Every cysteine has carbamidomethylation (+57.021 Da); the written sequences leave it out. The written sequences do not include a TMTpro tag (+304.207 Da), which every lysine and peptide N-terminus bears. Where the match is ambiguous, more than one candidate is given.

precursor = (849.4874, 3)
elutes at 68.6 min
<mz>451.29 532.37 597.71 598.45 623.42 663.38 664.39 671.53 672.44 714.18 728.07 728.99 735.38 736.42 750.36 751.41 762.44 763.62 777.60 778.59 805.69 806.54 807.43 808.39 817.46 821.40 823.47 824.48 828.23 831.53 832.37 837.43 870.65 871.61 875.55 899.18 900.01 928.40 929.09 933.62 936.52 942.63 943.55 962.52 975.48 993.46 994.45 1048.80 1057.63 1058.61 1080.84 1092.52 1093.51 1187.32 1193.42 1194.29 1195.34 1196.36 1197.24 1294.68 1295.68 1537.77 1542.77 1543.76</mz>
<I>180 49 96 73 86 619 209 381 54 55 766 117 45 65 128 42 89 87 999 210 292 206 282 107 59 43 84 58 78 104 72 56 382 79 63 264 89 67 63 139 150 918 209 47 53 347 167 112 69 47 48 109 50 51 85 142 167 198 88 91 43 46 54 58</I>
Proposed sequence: KSPAAMFLVGEGSPDK
ID confidence: confident
Other possibilities: none in contention
Formula: C96[13C]21H191N21[15N]6O32S; Calculated mass: 2545.4396 Da; Mass error: +0.3 ppm; Precursor neutral mass: 2545.440 Da; Stretches of unproven order: K1-A5, P14-D15
Annotation:
- 451.29: y(1)
- 532.37: b(5)++
- 597.71: b(6)++
- 663.38: y(3)
- 664.39: y(3) isotope
- 671.53: b(7)++
- 728.07: b(8)++
- 750.36: y(4)
- 751.41: y(4) isotope
- 777.60: b(9)++
- 807.43: y(5)
- 808.39: y(5) isotope
- 870.65: b(11)++
- 899.18: b(12)++
- 933.62: b(13)-H2O++
- 936.52: y(6)
- 942.63: b(13)++
- 993.46: y(7)
- 994.45: y(7) isotope
- 1048.80: b(15)++
- 1092.52: y(8)
- 1093.51: y(8) isotope
- 1537.77: y(12)-NH3

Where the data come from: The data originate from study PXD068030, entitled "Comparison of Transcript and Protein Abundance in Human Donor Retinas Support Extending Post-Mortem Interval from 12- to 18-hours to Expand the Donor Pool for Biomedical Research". The sample analysed here came from Homo sapiens. Conditions of this sample: material: retina (macular punch inferior to fovea); mixed in multiplex: post-mortem interval 12 h and 18 h, 7 donors; fraction: high pH fraction 35% acetonitrile. The digestion used trypsin. Fragment spectra were generated by CID and measured on Orbitrap Eclipse. Fragment m/z values are accurate only to about 0.5.